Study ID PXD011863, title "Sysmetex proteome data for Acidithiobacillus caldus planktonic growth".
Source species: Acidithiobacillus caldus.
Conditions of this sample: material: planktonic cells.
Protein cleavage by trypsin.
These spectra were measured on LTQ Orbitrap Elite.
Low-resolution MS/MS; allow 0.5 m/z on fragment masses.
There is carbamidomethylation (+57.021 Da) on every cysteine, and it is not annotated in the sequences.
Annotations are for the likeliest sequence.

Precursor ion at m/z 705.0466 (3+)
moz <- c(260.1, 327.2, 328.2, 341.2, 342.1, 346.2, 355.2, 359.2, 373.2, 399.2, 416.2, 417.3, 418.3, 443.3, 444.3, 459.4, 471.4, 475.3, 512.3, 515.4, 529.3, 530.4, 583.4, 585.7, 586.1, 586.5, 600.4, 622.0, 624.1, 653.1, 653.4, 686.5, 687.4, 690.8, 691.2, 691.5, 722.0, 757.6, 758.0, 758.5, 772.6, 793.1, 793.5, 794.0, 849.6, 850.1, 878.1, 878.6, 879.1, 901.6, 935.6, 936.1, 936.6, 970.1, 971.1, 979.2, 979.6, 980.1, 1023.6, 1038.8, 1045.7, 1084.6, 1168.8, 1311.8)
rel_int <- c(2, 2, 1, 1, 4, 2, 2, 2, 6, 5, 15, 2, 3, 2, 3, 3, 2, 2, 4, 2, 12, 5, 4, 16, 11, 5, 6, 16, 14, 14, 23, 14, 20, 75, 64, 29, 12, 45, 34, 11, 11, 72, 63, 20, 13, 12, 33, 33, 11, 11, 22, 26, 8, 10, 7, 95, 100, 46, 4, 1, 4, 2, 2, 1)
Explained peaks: 346.2 -> y3 | 359.2 -> b3 | 416.2 -> b4 | 417.3 -> b4+i | 459.4 -> y4 | 515.4 -> y9(2+) | 529.3 -> b5 | 585.7 -> y17(3+) | 600.4 -> b6 | 622.0 -> y11(2+) | 624.1 -> y18(3+) | 653.1 -> y19(3+) or b7-18 | 686.5 -> y12(2+) | 722.0 -> y13(2+) | 757.6 -> y14(2+) | 772.6 -> y7 | 793.1 -> y15(2+) | 849.6 -> y16(2+) | 878.1 -> y17(2+) | 901.6 -> y8 | 935.6 -> y18(2+) | 970.1 -> y19-18(2+) | 979.2 -> y19(2+) | 1084.6 -> b11
Leading candidate: (+43.01)-ISDGLAAAERGKEELALAQK (probable)
Calculated monoisotopic mass: 2112.1175 Da
Precursor error: +0.2 ppm
Bonds covered: 14 of 19
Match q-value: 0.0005
Protein: ATP synthase subunit b (atpF, A0A1E7YIZ8)
Species: Acidithiobacillus caldus
Observed mass: 2112.118 Da
Order not fixed by the main ion series: R10-G11, E14-A16, A18-K20